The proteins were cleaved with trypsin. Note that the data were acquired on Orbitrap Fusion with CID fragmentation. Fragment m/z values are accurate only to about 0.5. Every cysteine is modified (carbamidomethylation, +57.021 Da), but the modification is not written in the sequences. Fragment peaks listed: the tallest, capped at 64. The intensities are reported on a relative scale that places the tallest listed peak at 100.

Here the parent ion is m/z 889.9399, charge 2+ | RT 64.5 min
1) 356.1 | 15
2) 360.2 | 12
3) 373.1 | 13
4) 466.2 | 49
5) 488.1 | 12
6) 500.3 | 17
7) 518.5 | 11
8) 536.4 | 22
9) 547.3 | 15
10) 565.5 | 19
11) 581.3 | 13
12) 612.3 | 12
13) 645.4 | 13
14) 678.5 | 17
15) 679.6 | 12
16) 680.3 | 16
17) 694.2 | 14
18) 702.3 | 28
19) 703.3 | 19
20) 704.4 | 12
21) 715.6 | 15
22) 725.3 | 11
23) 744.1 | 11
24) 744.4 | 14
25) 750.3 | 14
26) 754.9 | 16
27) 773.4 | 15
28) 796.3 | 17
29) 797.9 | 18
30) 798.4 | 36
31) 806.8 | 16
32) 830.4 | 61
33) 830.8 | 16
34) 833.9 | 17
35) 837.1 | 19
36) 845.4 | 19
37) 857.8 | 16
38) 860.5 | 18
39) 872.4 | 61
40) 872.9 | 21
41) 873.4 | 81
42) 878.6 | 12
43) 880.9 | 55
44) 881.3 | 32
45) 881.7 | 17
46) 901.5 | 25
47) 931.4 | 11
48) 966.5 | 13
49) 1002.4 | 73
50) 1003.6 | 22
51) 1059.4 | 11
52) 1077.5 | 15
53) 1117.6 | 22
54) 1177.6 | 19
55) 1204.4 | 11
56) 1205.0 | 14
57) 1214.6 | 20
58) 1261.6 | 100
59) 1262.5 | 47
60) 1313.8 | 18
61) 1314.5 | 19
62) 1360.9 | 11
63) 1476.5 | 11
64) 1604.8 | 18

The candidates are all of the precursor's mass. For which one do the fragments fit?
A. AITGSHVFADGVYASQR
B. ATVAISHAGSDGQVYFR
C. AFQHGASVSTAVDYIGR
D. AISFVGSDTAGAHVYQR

AISFVGSDTAGAHVYQR, option D. b and y ions that find a matching peak: 5 for A, 2 for B, 3 for C and 19 for D.

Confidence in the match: high
Ion assignments: 466.2 [y3]; 500.3 [b5-H2O]; 547.3 [a6 or y4-H2O]; 702.3 [y5]; 773.4 [y6]; 798.4 [y15 2+]; 830.4 [y7]; 860.5 [b9-H2O]; 880.9 [p-H2O 2+]; 901.5 [y8]; 931.4 [b10-H2O]; 1002.4 [y9]; 1003.6 [y9 iso1]; 1059.4 [b12-H2O]; 1077.5 [b12]; 1117.6 [y10]; 1214.6 [b13]; 1261.6 [y12]; 1262.5 [y12 iso1]; 1313.8 [b14]; 1604.8 [b16]